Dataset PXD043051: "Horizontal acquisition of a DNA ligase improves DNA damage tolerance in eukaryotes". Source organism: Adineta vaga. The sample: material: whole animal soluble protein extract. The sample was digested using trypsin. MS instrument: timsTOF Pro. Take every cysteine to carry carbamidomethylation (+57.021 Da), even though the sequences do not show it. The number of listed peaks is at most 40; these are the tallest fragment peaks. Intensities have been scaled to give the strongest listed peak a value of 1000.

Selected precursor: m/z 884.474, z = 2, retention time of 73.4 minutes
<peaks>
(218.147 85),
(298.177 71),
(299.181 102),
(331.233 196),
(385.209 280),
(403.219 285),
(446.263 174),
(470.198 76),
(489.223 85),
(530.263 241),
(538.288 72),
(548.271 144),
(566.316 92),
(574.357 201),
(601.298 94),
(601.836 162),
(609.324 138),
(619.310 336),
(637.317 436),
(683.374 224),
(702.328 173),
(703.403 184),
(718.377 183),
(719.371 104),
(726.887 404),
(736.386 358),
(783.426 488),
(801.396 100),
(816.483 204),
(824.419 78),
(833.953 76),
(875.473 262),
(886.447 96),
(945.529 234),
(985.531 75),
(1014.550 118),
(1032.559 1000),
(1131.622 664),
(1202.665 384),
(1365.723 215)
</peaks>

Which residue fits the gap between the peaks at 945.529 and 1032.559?
The two peaks differ by 87.030; this matches serine (S), residue mass 87.032.

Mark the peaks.
y2 +AK (218.147) | y3 +I (331.233) | y4 +D (446.263) | y5 +K (574.357) | y6 +E (703.403) | y7 +L (816.483) | y8 +E (945.529) | y9 +S (1032.559) | y10 +V (1131.622) | y10++ (566.316) | y11 +A (1202.665) | y11++ (601.836) | y12 +Y (1365.723) | y12++ (683.374) | y13++ +S (726.887) | y14++ +L (783.426) | y15++ +T (833.953) | b4 (403.219) | b6 +YA (637.317) | b7 +V (736.386) | b13++ (719.371) | y9-H2O (1014.550) | b3-H2O (298.177) | b4-H2O (385.209) | b5-H2O (548.271) | b6-H2O (619.310) | b7-H2O (718.377) | a6 (609.324) | precursor-H2O++ (875.473)

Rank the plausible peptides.
TTLSYAVSELEKDIAK
Est. probability: 0.99